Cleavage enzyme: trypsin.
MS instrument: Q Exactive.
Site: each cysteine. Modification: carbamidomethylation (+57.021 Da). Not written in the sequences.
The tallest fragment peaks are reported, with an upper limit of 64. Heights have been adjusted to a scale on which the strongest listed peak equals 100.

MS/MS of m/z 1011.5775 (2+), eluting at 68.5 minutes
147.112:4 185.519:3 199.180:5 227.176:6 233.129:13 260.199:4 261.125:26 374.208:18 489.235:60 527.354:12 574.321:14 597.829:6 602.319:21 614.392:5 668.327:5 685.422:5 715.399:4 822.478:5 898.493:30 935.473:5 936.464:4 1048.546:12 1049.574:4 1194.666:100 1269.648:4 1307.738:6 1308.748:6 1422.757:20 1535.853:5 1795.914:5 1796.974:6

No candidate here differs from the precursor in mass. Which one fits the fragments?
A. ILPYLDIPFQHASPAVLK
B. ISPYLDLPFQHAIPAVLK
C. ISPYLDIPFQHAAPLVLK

Option A. Matched b and y ions per candidate: 14 for A, 4 for B and 3 for C.

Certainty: high
Marked peaks:
ion	m/z
y1	147.112
y2	260.199
y5	527.354
y6	614.392
y7	685.422
y8	822.478
y11	1194.666
y11^2	597.829
y12	1307.738
y13	1422.757
y14	1535.853
y16^2	898.493
b2	227.176
b6	715.399
a2	199.180
PY-CO internal	233.129
PY internal	261.125
LPY internal	374.208
PYLD internal	489.235
PYLDI internal	602.319
y12+i	1308.748